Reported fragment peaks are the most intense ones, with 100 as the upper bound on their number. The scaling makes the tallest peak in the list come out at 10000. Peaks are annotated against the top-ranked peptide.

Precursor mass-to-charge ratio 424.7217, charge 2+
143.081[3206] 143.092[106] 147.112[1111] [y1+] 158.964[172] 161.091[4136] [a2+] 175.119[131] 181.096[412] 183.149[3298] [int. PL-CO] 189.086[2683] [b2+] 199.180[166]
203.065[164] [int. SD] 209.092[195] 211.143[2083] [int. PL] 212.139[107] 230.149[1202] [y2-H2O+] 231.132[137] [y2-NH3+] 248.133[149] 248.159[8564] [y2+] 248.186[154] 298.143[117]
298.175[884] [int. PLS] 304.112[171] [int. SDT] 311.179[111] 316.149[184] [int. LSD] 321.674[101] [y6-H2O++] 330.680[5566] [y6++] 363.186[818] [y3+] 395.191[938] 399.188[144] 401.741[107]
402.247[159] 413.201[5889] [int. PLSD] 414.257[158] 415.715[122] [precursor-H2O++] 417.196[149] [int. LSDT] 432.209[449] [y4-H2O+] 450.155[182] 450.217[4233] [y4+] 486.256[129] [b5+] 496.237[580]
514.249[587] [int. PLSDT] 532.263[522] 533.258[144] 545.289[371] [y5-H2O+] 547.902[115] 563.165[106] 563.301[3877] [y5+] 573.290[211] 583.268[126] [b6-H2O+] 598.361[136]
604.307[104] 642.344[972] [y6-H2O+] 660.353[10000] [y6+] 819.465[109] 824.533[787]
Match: STPLSDTK [confident, 99%]
Modifications: none; Chemical formula: C35H61N9O15; Backbone bonds with an ion: 6 of 7; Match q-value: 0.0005; From protein: Microtubule-associated protein 1B (Map1b, P15205); Residues: 740-747; Order not fixed by the main ion series: S1-T2

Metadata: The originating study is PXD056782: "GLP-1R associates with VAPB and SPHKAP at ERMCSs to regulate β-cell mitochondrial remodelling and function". In terms of species, the sample is from Rattus norvegicus. Sample conditions: material: beta cell line (insulinoma cells); extract: anti-FLAG co-immunoprecipitate, on-bead tryptic digest. Proteolytic enzyme: trypsin. MS2 spectra: HCD, acquired on Q Exactive.